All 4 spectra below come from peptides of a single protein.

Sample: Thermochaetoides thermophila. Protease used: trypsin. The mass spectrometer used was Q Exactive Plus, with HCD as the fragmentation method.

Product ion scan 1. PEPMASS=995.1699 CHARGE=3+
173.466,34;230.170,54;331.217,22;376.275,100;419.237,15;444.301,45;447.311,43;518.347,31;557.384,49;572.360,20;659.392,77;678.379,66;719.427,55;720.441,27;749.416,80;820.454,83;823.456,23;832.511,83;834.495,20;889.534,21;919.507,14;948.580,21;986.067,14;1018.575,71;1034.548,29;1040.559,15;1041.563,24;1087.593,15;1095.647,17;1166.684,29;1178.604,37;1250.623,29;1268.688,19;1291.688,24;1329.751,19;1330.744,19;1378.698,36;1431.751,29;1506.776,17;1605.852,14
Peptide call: (+229.16)-ITQFIGEC(+57.02)LSAGVQSEDVAAC(+57.02)AAK(+229.16) (probable, 90%)
Matched peaks:
173.466,34 = unknown;230.170,54 = whole tag;331.217,22 = unknown;376.275,100 = y1+;419.237,15 = unknown;444.301,45 = b2+;447.311,43 = y2+;518.347,31 = y3+;557.384,49 = unknown;572.360,20 = b3+;659.392,77 = unknown;678.379,66 = y4+;719.427,55 = b4+;720.441,27 = unknown;749.416,80 = y5+;820.454,83 = y6+;823.456,23 = unknown;832.511,83 = b5+;834.495,20 = unknown;889.534,21 = b6+;919.507,14 = unknown;948.580,21 = unknown;986.067,14 = unknown;1018.575,71 = b7+;1034.548,29 = y8+;1040.559,15 = unknown;1041.563,24 = unknown;1087.593,15 = unknown;1095.647,17 = unknown;1166.684,29 = unknown;1178.604,37 = b8+;1250.623,29 = y10+;1268.688,19 = unknown;1291.688,24 = b9+;1329.751,19 = unknown;1330.744,19 = unknown;1378.698,36 = unknown;1431.751,29 = b11-H2O+;1506.776,17 = b12+;1605.852,14 = b13+
Likely co-fragmented peptide: (+229.16)-TLLYGGIFAYPADK(+229.16) (2+), giving b3+ (557.384); y4+ (659.392); b6+ (834.495); y7+ (1040.559)

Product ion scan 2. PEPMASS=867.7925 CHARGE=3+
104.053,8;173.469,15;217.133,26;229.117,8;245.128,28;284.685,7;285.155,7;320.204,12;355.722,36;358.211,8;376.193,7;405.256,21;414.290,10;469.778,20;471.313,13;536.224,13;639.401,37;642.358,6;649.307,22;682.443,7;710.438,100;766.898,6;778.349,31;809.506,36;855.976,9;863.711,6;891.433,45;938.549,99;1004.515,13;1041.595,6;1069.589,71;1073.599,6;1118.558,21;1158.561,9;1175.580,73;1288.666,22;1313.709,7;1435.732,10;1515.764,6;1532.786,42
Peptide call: (+229.16)-ALGPAAVEMPFIGNLLELC(+57.02)SNR (secure, 99%)
Matched peaks:
104.053,8 = Imm-M;173.469,15 = unknown;217.133,26 = internal PF-CO;229.117,8 = internal VE;245.128,28 = internal PF;284.685,7 = unknown;285.155,7 = internal IGN;320.204,12 = unknown;355.722,36 = unknown;358.211,8 = internal PFI;376.193,7 = y3+;405.256,21 = unknown;414.290,10 = b2+;469.778,20 = unknown;471.313,13 = b3+;536.224,13 = y4+;639.401,37 = b5+;642.358,6 = internal PFIGNL;649.307,22 = y5+;682.443,7 = a6+;710.438,100 = b6+;766.898,6 = y13++;778.349,31 = y6+;809.506,36 = b7+;855.976,9 = unknown;863.711,6 = unknown;891.433,45 = y7+;938.549,99 = b8+;1004.515,13 = y8+;1041.595,6 = a9+;1069.589,71 = b9+;1073.599,6 = unknown;1118.558,21 = y9+;1158.561,9 = y10-NH3+;1175.580,73 = y10+;1288.666,22 = y11+;1313.709,7 = b11+;1435.732,10 = y12+;1515.764,6 = y13-NH3+;1532.786,42 = y13+

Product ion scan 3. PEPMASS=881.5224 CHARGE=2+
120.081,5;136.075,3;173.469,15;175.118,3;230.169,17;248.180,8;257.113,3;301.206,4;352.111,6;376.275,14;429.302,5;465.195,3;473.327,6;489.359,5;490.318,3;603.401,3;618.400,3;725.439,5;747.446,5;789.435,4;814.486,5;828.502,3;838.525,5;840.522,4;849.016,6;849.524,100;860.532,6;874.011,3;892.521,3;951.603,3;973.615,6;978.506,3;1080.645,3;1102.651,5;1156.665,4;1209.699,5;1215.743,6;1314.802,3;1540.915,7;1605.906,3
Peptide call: (+229.16)-AM(+15.99)VLELLEELK(+229.16) (secure, 99%)
Matched peaks:
120.081,5 = unknown;136.075,3 = unknown;173.469,15 = unknown;175.118,3 = unknown;230.169,17 = whole tag;248.180,8 = unknown;257.113,3 = unknown;301.206,4 = b1+;352.111,6 = unknown;376.275,14 = y1+;429.302,5 = unknown;465.195,3 = unknown;473.327,6 = unknown;489.359,5 = y2+;490.318,3 = unknown;603.401,3 = unknown;618.400,3 = y3+;725.439,5 = b5-CH4SO+;747.446,5 = y4+;789.435,4 = b5+;814.486,5 = unknown;828.502,3 = unknown;838.525,5 = b6-CH4SO+;840.522,4 = unknown;849.016,6 = unknown;849.524,100 = parent-CH4SO++;860.532,6 = y5+;874.011,3 = unknown;892.521,3 = unknown;951.603,3 = b7-CH4SO+;973.615,6 = y6+;978.506,3 = unknown;1080.645,3 = b8-CH4SO+;1102.651,5 = y7+;1156.665,4 = unknown;1209.699,5 = unknown;1215.743,6 = y8+;1314.802,3 = y9+;1540.915,7 = unknown;1605.906,3 = unknown

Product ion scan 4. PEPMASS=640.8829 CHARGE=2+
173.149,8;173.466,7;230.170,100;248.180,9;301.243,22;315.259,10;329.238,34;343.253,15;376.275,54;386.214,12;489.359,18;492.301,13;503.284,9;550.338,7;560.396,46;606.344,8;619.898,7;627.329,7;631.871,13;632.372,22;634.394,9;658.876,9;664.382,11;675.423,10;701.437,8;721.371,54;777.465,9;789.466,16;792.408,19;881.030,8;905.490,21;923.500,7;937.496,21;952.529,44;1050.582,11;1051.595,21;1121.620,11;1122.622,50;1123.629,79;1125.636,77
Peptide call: (+229.16)-VYNDAIK(+229.16) (secure, 99%)
Matched peaks:
173.149,8 = unknown;173.466,7 = unknown;230.170,100 = whole tag;248.180,9 = unknown;301.243,22 = a1+;315.259,10 = unknown;329.238,34 = b1+;343.253,15 = unknown;376.275,54 = y1+;386.214,12 = unknown;489.359,18 = y2+;492.301,13 = b2+;503.284,9 = unknown;550.338,7 = unknown;560.396,46 = y3+;606.344,8 = b3+;619.898,7 = unknown;627.329,7 = unknown;631.871,13 = unknown;632.372,22 = parent-NH3++;634.394,9 = unknown;658.876,9 = unknown;664.382,11 = unknown;675.423,10 = y4+;701.437,8 = unknown;721.371,54 = b4+;777.465,9 = unknown;789.466,16 = y5+;792.408,19 = b5+;881.030,8 = unknown;905.490,21 = b6+;923.500,7 = unknown;937.496,21 = unknown;952.529,44 = y6+;1050.582,11 = unknown;1051.595,21 = unknown;1121.620,11 = unknown;1122.622,50 = unknown;1123.629,79 = unknown;1125.636,77 = unknown

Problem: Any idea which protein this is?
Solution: Importin N-terminal domain-containing protein (CTHT_0048410, G0SB02, Chaetomium thermophilum).

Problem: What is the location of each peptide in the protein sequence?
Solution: ITQFIGECLSAGVQSEDVAACAAK (228-251), ALGPAAVEMPFIGNLLELCSNR (409-430), VYNDAIK (620-626), AMVLELLEELK (1209-1219).

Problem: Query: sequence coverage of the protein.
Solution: 5% (64 of 1283 residues).